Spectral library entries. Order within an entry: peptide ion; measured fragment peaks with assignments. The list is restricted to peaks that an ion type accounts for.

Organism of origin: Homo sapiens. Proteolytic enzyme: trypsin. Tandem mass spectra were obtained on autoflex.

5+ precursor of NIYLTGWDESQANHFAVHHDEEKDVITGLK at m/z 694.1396
	874.080  100 y23^3+ isotope
	954.782  62 y25^3+
	873.753  47 y23^3+
	988.471  41 y26^3+
	391.196  38 b3
	418.261  37 y4
	745.442  32 y7
	460.180  30 TGWD internal
	792.391  29 y21^3+
	692.354  28 y12^2+
	835.407  24 y22^3+
	623.822  23 y11^2+
	935.778  19 y24^3+
	720.692  18 y19^3+
	390.234  15 IYL internal
	987.997  15 y17^2+
	979.454  14 b25^3+
	1045.031  14 y18^2+
	359.135  14 GWD internal
Match confidence: confident

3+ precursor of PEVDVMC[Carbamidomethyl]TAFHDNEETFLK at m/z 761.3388
	1028.456  100 y17^2+
	979.428  78 y16^2+ isotope
	978.924  60 y16^2+
	871.879  59 y14^2+
	1092.984  47 y18^2+
	921.412  43 y15^2+
	806.356  42 y13^2+
	441.198  38 b4
	540.262  33 b5
	227.103  33 b2
	995.470  27 y8
	1132.527  23 y9
	326.167  22 b3
	1003.413  16 b9
	566.766  16 y9^2+
	508.309  13 y4
	755.340  12 parent-H2O^3+
	887.855  11 b15^2+
	644.279  11 b11^2+
	512.274  11 a5
	640.304  11 y10^2+
	938.378  9 b16^2+
	407.263  9 y3
	701.792  9 b12^2+
	929.376  8 b16-H2O^2+
	260.192  8 y2
	726.342  7 y12^2+
	671.300  7 b6
	1002.915  5 b17-H2O^2+
	1019.948  5 y17-NH3^2+
	1451.698  5 y12
	1084.480  5 y18-NH3^2+
	823.336  4 b14^2+
Match confidence: confident